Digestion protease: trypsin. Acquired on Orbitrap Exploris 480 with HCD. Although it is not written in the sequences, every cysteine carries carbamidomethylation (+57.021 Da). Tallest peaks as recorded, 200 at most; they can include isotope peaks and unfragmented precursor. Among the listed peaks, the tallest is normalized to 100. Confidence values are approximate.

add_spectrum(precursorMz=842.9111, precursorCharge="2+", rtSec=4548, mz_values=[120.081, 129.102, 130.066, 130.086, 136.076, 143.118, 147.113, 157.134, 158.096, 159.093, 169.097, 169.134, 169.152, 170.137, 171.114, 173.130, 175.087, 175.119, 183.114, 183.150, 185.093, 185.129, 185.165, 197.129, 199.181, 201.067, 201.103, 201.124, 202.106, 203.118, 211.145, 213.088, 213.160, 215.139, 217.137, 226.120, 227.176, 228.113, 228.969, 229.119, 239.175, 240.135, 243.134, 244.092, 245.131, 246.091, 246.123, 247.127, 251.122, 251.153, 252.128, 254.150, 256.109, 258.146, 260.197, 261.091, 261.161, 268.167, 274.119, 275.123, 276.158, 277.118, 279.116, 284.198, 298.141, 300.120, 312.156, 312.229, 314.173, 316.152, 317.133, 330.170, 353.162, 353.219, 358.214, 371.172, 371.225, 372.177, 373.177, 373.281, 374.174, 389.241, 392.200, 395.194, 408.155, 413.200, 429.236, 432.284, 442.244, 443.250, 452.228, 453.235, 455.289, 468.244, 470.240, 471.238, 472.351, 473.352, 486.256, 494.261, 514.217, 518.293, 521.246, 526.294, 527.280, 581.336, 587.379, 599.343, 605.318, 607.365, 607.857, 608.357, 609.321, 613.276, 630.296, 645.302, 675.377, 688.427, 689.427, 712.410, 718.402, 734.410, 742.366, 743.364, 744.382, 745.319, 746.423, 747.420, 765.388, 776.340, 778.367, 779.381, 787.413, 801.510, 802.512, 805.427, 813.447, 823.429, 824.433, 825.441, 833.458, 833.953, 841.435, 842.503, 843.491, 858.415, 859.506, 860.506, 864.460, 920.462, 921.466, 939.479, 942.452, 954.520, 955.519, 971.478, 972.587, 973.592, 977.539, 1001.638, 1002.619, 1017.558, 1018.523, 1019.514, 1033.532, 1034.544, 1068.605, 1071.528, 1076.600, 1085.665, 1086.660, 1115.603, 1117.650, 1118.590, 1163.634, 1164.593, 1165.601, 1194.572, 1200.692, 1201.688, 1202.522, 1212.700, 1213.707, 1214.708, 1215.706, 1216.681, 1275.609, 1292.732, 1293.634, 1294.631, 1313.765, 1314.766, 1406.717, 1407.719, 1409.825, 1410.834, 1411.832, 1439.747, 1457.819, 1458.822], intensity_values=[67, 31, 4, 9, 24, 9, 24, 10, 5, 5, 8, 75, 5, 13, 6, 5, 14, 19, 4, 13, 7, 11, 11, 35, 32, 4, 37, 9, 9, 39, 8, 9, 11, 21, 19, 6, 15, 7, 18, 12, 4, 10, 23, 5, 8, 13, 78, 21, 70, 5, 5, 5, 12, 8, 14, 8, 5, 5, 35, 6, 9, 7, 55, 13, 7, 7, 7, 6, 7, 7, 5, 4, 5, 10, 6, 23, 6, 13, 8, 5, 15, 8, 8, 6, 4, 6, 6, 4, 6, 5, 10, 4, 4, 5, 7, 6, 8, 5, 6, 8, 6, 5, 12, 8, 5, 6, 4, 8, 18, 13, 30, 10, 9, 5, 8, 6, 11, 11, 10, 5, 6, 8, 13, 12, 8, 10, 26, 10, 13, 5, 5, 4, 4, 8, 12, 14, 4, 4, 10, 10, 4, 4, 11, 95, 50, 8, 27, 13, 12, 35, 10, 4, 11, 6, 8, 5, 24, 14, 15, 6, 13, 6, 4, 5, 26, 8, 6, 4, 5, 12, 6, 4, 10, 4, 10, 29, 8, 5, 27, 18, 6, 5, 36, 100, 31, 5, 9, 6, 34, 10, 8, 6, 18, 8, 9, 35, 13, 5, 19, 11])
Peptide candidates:
1) FMIEMIDTLSEVEK 0.99
PTMs: none; Chemical formula: C74H121N15O25S2; Monoisotopic mass: 1683.8099 Da; Bonds covered: 8 of 13; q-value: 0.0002; Neutral mass: 1683.808 Da; Order not shown by the fragments: F1-M2, T8-V12
Ion assignments:
m/z 120.08: imm(F)
m/z 129.10: y1-H2O
m/z 130.09: y1-NH3
m/z 147.11: y1
m/z 251.12: a2
m/z 252.13: a2 M+1
m/z 258.15: y2-H2O
m/z 276.16: y2
m/z 279.12: b2
m/z 298.14: int. SEV-H2O
m/z 312.16: int. IDT-H2O
m/z 316.15: int. SEV
m/z 330.17: int. IDT
m/z 374.17: int. MIE
m/z 392.20: b3
m/z 429.24: int. LSEV
m/z 443.25: int. IDTL
m/z 452.23: y8-NH3^2
m/z 486.26: y4-H2O
m/z 521.25: b4
m/z 787.41: y7-H2O
m/z 805.43: y7
m/z 920.46: y8
m/z 921.47: y8 M+1
m/z 1033.53: y9
m/z 1164.59: y10
m/z 1165.60: y10 M+1
m/z 1275.61: y11-H2O
m/z 1293.63: y11
m/z 1294.63: y11 M+1
m/z 1406.72: y12
m/z 1407.72: y12 M+1